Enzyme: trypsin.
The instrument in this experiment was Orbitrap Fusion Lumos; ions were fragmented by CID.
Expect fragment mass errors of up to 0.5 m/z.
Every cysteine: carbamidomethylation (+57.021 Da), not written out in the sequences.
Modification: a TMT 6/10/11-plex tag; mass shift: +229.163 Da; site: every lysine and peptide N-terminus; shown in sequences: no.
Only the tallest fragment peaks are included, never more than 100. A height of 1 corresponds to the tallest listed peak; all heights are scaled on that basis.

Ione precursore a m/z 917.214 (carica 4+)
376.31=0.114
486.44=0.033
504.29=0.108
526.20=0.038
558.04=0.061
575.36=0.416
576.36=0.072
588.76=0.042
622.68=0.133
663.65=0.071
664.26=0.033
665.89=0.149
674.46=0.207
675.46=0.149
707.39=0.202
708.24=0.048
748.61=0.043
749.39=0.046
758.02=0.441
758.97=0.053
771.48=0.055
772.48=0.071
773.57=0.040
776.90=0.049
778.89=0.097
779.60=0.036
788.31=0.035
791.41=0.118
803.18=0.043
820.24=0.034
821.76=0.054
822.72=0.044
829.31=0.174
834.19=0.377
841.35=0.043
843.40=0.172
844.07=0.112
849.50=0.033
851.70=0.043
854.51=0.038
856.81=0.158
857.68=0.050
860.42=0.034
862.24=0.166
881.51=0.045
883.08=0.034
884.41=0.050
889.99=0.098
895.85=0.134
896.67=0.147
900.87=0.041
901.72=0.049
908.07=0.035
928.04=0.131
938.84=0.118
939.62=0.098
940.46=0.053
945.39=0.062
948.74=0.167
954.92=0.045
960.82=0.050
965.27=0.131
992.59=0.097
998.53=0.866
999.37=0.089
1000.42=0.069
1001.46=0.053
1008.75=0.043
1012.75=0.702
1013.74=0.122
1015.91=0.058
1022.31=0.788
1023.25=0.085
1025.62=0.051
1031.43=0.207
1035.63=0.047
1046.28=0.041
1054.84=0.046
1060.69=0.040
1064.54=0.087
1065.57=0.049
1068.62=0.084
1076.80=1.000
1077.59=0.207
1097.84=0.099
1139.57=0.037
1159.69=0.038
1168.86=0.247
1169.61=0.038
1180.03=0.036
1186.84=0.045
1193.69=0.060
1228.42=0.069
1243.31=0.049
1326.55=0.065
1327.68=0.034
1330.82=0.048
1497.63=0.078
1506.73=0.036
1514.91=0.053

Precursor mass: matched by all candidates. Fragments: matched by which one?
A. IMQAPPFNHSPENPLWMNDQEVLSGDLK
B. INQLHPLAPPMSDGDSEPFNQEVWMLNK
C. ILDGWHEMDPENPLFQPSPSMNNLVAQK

C fits best. Matched b and y ions by option: 11 for A, 4 for B and 23 for C.

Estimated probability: 99%
Annotated peaks:
ion	m/z
y1	376.31
y2	504.29
y3	575.36
y3 13C	576.36
y10++	665.89
y4	674.46
y12++	758.02
b12++	834.19
y14++	895.85
b14++	938.84
b15++	1012.75
b16++	1076.80
b18++	1168.86
b8-H2O	1193.69
b9	1326.55
b9 13C	1327.68
y10	1330.82
y12	1514.91